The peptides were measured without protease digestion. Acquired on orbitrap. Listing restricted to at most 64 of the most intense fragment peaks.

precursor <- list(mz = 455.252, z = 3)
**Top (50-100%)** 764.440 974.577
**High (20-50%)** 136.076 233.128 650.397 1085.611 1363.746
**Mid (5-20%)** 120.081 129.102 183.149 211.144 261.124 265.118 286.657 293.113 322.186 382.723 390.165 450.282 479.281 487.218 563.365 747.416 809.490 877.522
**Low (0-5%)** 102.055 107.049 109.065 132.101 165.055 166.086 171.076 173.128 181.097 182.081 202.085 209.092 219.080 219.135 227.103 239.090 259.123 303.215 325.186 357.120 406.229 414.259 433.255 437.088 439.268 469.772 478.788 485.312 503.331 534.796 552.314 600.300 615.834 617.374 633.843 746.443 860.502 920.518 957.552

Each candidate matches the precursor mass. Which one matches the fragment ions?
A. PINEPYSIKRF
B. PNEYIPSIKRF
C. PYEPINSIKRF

C: PYEPINSIKRF. In terms of matched b and y ions, the counts are 8 for A, 6 for B and 16 for C.

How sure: near certain
Annotation:
Imm-E: 102.055
Imm-F: 120.081
Imm-Y: 136.076
y1+: 166.086
int PI-CO: 183.149
int EP-H2O: 209.092
int PI: 211.144
int EP: 227.103
a2+: 233.128
b2+: 261.124
int YE-CO: 265.118
int YE: 293.113
y2+: 322.186
int PIN: 325.186
y6++: 382.723
b3+: 390.165
y3-NH3+: 433.255
y7++: 439.268
y3+: 450.282
y8-H2O++: 478.788
y8-NH3++: 479.281
b4+: 487.218
y9++: 552.314
y4+: 563.365
b5+: 600.300
y10++: 633.843
y5+: 650.397
y6-NH3+: 747.416
y6+: 764.440
y7-NH3+: 860.502
y7+: 877.522
y8-NH3+: 957.552
y8+: 974.577
y9-H2O+: 1085.611